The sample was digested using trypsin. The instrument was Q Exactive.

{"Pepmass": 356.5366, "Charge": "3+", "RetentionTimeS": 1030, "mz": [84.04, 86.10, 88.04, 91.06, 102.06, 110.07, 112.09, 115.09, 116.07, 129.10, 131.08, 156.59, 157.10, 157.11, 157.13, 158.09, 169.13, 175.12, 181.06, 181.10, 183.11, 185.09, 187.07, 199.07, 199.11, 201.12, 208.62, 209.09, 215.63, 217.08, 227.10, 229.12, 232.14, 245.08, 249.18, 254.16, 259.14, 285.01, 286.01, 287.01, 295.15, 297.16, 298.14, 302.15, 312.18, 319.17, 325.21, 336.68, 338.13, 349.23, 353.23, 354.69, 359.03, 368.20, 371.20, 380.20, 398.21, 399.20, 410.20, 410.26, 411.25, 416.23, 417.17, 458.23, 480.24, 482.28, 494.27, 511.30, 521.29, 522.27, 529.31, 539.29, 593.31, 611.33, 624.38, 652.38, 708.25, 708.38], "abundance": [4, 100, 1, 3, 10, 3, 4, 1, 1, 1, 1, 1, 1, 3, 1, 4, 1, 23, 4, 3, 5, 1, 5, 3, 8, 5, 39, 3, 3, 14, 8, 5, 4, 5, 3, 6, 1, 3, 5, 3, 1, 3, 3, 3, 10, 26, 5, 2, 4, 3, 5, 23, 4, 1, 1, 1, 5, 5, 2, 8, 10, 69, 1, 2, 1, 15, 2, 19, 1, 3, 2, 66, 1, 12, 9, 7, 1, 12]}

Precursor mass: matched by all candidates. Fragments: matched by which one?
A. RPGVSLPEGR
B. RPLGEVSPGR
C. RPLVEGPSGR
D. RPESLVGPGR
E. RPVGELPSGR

E fits best. For the b and y ions, the match counts are 6 for A, 6 for B, 7 for C, 3 for D and 10 for E.

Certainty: 0.99
Fragment ions: 86.10 is Imm-L/I | 416.23 is y4 | 539.29 is b5 | 208.62 is y4^2 | 319.17 is y3 | 175.12 is y1 | 511.30 is y5-H2O | 102.06 is Imm-E | 624.38 is a6 | 652.38 is b6 | 254.16 is b2 | 398.21 is y4-H2O | 353.23 is b3 | 187.07 is internal GE | 399.20 is y4-NH3 | 112.09 is Imm-R-NH3 | 158.09 is y1-NH3 | 232.14 is y2 | 84.04 is Imm-E-H2O | 157.11 is y1-H2O | 522.27 is b5-NH3 | 302.15 is y3-NH3 | 529.31 is y5 | 157.10 is internal VG | 521.29 is b5-H2O | 129.10 is internal VG-CO | 185.09 is internal PS
Likely also present: LDEPEAVHR/3 at m/z 355.85, with 229.12 is b2 | 312.18 is y2 | 411.25 is y3 | 482.28 is y4 | 611.33 is y5 | 708.38 is y6